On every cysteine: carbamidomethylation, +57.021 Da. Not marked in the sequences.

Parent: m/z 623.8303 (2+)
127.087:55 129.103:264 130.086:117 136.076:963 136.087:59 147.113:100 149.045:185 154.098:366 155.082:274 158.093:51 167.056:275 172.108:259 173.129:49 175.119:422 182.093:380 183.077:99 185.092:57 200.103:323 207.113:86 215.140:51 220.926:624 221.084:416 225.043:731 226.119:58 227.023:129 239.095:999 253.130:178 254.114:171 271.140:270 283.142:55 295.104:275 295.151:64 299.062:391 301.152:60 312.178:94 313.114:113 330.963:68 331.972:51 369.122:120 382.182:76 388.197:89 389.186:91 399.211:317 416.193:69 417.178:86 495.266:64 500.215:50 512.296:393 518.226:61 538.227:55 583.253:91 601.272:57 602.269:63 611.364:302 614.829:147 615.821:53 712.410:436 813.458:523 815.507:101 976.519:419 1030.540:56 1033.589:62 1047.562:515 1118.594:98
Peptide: QAAYTTVISHR
Estimated probability: 99%
Modified residues: none; Chemical formula: C54H87N17O17; Theoretical neutral mass: 1245.6466 Da; Explained intensity: 50%; Bond coverage: 10 of 10; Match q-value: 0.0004; Precursor neutral mass: 1245.646 Da; Stretches of unproven order: none
Matched peaks:
136.076 immonium Y
158.093 y1-NH3
172.108 a2
175.119 y1
182.093 b2-H2O
183.077 b2-NH3
200.103 b2
253.130 b3-H2O
254.114 b3-NH3
271.140 b3
295.151 y2-NH3
312.178 y2
382.182 y3-NH3
399.211 y3
416.193 b4-H2O
417.178 b4-NH3
495.266 y4-NH3
512.296 y4
518.226 b5-NH3
611.364 y5
614.829 prec-H2O²⁺
712.410 y6
813.458 y7
976.519 y8
1030.540 y9-NH3
1047.562 y9
1118.594 y10

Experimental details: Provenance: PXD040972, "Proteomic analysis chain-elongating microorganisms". Experimental condition: organism: Clostridium kluyveri-dominated enrichment culture; material: cell pellet; medium: mineral medium. Protease for the digest: trypsin. MS/MS on Q Exactive, fragmentation by HCD.